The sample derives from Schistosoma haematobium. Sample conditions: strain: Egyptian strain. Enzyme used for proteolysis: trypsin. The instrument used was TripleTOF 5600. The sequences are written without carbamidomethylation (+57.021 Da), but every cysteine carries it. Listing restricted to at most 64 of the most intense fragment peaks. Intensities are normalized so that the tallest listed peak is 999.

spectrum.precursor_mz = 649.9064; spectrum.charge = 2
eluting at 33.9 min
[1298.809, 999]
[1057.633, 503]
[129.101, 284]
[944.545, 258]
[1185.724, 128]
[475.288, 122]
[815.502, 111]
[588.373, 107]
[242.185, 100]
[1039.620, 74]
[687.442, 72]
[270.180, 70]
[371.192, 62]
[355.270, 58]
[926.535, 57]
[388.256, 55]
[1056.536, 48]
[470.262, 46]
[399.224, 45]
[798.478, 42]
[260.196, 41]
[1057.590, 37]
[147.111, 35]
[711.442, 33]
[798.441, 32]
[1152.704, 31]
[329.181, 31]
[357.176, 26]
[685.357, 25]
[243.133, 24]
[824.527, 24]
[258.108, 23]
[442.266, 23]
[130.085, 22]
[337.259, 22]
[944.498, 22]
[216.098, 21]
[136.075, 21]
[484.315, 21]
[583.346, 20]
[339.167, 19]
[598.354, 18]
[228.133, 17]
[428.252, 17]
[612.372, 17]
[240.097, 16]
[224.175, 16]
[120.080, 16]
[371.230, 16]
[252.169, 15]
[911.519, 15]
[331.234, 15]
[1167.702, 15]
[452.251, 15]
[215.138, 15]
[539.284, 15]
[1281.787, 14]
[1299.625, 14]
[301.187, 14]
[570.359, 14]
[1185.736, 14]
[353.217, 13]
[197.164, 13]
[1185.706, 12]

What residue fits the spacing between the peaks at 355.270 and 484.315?
It works out to 129.045, which fits glutamate (E) (residue mass 129.043).

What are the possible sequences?
1. IKLEQVISGALK | almost certain, 99%

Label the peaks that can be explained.
147.111: y1 +K; 260.196: y2 +L; 331.234: y3 +A; 388.256: y4 +G; 475.288: y5 +S; 588.373: y6 +I; 687.442: y7 +V; 815.502: y8 +Q; 944.545: y9 +E; 1057.633: y10 +L; 1185.724: y11 +K; 242.185: b2 +IK; 355.270: b3 +L; 484.315: b4 +E; 612.372: b5 +Q; 711.442: b6 +V; 824.527: b7 +I; 1039.620: b10 +SGA; 1152.704: b11 +L; 129.101: y1-H2O; 130.085: y1-NH3; 371.230: y4-NH3; 570.359: y6-H2O; 798.478: y8-NH3; 926.535: y9-H2O; 1167.702: y11-H2O; 224.175: b2-H2O; 337.259: b3-H2O; 1298.809: prec; 215.138: int LE-CO; 216.098: int SGA; 228.133: int QV; 240.097: int EQ-H2O; 243.133: int LE; 258.108: int EQ; 329.181: int ISGA; 339.167: int EQV-H2O; 357.176: int EQV; 371.192: int LEQ; 428.252: int QVIS; 470.262: int LEQV

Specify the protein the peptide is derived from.
Uncharacterized protein (MS3_00002196, A0A6A5DGX3), residues 536 to 547; the same sequence is also encoded elsewhere (other genes: 1).

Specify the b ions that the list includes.
b2, b3, b4, b5, b6, b7, b10 and b11.

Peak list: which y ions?
y1, y2, y3, y4, y5, y6, y7, y8, y9, y10 and y11.